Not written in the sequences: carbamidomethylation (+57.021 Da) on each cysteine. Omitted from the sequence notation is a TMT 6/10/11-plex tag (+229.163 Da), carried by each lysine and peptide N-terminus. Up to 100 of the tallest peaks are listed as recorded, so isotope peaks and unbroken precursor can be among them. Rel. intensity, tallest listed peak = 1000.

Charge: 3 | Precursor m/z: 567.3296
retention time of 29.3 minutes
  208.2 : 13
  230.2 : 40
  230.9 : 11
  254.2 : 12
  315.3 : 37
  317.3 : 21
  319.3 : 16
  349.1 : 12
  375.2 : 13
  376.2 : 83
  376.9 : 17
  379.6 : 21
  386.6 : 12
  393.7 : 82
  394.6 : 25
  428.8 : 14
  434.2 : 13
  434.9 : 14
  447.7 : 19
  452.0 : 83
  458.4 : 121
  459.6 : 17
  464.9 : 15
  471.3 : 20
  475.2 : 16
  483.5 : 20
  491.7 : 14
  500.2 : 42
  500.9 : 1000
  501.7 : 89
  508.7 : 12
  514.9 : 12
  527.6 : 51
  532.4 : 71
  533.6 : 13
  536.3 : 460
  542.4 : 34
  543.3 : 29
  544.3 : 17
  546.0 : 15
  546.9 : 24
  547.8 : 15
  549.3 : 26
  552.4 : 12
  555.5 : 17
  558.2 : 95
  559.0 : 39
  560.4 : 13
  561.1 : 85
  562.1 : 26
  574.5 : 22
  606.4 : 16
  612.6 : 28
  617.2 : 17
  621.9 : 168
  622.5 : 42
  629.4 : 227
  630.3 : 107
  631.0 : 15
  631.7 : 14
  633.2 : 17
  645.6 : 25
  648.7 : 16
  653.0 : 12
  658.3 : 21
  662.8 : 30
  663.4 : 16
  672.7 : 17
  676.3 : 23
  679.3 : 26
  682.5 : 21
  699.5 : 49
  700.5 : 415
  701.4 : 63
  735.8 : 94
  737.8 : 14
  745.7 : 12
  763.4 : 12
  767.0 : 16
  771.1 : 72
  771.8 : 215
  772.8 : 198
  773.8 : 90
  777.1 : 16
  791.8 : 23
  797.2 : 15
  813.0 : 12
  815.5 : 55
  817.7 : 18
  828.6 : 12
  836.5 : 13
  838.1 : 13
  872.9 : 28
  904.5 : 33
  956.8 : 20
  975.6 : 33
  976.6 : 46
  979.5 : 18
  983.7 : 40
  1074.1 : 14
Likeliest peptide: IDGDRVDAPGVK
Estimated confidence: 99%
Molecular formula: C68[13C]8H128N18[15N]2O23; Calculated mass: 1698.9670 Da; Precursor error: -0.0 ppm; Explained intensity: 49%; Protein's organism: Mus musculus; Termini: one end was not made by the enzyme
Labelled peaks: 500.9 is b7(2+), 536.3 is b8(2+) or y8(2+), 700.5 is y5, 629.4 is y4, 621.9 is y10(2+), 376.2 is y1, 393.7 is b5(2+), 532.4 is y3, 701.4 is y5+i, 815.5 is y6, 662.8 is b11(2+), 679.3 is y11(2+), 682.5 is y5-18

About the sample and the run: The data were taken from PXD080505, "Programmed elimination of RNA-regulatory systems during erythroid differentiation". Species listed for the study: Homo sapiens and Mus musculus. The study asks how the CTLH (GID) ubiquitin ligase complex, directed by YPEL5, eliminates RNA-regulatory proteins during late erythropoiesis. These runs are the 12 basic reversed-phase fractions of one TMT-multiplexed proteomics experiment on sorted blood reticulocytes, apparently comparing mice deficient in UBE2H or MAEA (CTLH pathway components) with controls. Sorted reticulocytes lysed in urea, reduced/alkylated, chloroform-methanol precipitated, Trypsin/LysC digested, TMT labeled, pooled, basic pH reversed-phase fractionated (12 fractions), nanoLC on Accucore C18, Orbitrap Lumos/Ascend with FAIMS in SPS-MS3 mode. Experimental condition: material: sorted blood reticulocytes; method: TMT multiplexed, SPS-MS3 with FAIMS; fraction: BPRP fraction 12. The enzyme used for digestion was trypsin. Fragmented using CID. Fragment masses are of low resolution, good to about 0.5 m/z.